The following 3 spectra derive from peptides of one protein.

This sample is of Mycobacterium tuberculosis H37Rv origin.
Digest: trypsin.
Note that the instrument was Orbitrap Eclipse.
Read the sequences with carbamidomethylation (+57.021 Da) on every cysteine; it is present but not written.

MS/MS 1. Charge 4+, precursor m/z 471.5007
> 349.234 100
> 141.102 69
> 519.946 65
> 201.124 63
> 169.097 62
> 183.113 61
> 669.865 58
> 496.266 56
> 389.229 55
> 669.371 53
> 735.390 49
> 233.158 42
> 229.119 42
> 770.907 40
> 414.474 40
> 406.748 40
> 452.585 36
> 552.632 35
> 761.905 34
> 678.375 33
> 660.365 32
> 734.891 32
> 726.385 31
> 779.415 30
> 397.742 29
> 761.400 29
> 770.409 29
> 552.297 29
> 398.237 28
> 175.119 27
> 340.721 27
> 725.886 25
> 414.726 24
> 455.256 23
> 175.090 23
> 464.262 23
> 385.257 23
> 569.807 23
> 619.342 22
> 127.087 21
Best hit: LDPAMTVLDDDRRPLR (99%)
Assigned peaks: 175.119 y1, 385.257 y3, 349.234 y5++, 233.158 y5+++, 406.748 y6++, 464.262 y7++, 678.375 y11++, 452.585 y11+++, 496.266 y12+++, 779.415 y13++, 519.946 y13+++, 552.297 y14+++, 414.474 y14++++, 229.119 b2, 340.721 y5-NH3++, 397.742 y6-H2O++, 398.237 y6-NH3++, 455.256 y7-H2O++, 569.807 y9-NH3++, 619.342 y10-NH3++, 669.371 y11-H2O++, 669.865 y11-NH3++, 734.891 y12-H2O++, 735.390 y12-NH3++, 770.409 y13-H2O++, 770.907 y13-NH3++, 201.124 a2, 141.102 int PA-CO, 169.097 int PA, 414.726 y14++++ M+1, 552.632 y14+++ M+1

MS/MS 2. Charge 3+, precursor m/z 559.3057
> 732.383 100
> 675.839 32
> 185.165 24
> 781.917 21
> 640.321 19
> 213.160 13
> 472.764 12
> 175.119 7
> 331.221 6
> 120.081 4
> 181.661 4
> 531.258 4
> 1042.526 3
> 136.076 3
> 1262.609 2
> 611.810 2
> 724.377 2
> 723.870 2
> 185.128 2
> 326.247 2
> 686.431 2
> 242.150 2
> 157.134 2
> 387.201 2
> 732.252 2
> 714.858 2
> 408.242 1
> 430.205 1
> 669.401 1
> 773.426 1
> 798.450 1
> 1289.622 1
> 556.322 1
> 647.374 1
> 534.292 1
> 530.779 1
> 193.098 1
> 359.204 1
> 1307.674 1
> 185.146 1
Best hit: IVLAGYDEELLERR (99%)
Assigned peaks: 175.119 y1, 331.221 y2, 686.431 y5, 408.242 y6++, 472.764 y7++, 611.810 y9++, 640.321 y10++, 675.839 y11++, 781.917 y13++, 213.160 b2, 326.247 b3, 556.322 y4-NH3, 669.401 y5-NH3, 798.450 y6-NH3, 1042.526 y8-NH3, 1262.609 y10-NH3, 723.870 y12-NH3++, 185.165 a2, 157.134 int LA-CO, 185.128 int LA, 242.150 int LAG, 136.076 Y immonium, 724.377 y12-NH3++ M+1

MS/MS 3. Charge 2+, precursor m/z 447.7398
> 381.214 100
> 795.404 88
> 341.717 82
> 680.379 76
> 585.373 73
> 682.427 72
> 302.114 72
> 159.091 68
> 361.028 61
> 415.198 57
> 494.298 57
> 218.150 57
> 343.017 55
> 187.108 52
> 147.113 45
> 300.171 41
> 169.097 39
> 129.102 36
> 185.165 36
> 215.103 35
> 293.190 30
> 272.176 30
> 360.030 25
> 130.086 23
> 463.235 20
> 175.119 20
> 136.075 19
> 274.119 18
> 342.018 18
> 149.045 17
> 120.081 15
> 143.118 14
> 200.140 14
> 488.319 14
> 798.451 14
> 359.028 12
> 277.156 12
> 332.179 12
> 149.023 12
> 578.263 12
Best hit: VDWLYAK (99%)
Assigned peaks: 147.113 y1, 218.150 y2, 381.214 y3, 494.298 y4, 680.379 y5, 795.404 y6, 215.103 b2, 129.102 y1-H2O, 130.086 y1-NH3, 200.140 y2-H2O, 332.179 y5-NH3++, 187.108 a2, 272.176 int WL-CO, 274.119 int DW-CO, 277.156 int LY, 300.171 int WL, 302.114 int DW, 415.198 int DWL, 463.235 int WLY, 578.263 int DWLY, 136.075 Y immonium, 159.091 W immonium

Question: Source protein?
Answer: Uncharacterized protein (Rv0613c, I6Y897).

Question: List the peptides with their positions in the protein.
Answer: IVLAGYDEELLERR (116-129), VDWLYAK (477-483), LDPAMTVLDDDRRPLR (744-759).

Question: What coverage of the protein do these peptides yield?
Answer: Out of 855 residues, 37; that is 4%.